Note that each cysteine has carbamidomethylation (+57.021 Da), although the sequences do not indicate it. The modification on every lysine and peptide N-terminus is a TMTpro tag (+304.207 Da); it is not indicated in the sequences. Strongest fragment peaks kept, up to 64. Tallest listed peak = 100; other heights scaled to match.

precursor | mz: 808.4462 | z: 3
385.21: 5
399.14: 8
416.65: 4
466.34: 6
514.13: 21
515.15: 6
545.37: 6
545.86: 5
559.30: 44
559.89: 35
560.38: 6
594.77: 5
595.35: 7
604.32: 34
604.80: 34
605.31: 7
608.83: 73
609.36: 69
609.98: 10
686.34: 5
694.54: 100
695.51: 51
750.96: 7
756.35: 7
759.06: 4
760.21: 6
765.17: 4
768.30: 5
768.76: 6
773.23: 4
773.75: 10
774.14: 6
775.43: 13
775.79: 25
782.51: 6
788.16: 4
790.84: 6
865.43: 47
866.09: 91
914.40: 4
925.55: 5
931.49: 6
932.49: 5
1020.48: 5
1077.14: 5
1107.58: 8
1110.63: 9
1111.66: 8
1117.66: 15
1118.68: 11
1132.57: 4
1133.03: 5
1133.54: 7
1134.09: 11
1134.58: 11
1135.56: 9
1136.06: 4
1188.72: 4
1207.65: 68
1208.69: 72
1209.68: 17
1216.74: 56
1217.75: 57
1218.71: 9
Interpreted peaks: 385.21 -> y3 +LPR | 694.54 -> y6 +PVI | 1110.63 -> y10 | 1207.65 -> y11 +P | 604.32 -> y11^2 | 925.55 -> y16^2 | 931.49 -> b5 | 466.34 -> b5^2 | 1117.66 -> b6 +W | 559.30 -> b6^2 | 1216.74 -> b7 +V | 608.83 -> b7^2 | 865.43 -> b12^2 | 1188.72 -> a7 | 695.51 -> y6 iso1 | 1111.66 -> y10 iso1 | 1118.68 -> b6 iso1
Leading candidate: RLEEVWVPGEDDPVILPR (prob. 0.99)
Calculated mass: 2422.3181 Da
Mass error: -0.5 ppm
Matched intensity: 45%
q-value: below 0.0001
Order not fixed by the main ion series: R1-L2, E3-V5, G9-D12, P13-I15, L16-R18

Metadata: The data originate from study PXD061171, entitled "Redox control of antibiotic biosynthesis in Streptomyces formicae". Organism of origin: Streptomyces formicae. Sample conditions: material: whole-cell biomass; medium: SFM agar; time: 5 days growth. The peptides come from proteins digested with trypsin. Instrument: Orbitrap Eclipse; fragmentation: CID. MS2 resolution: low (0.5 m/z tolerance).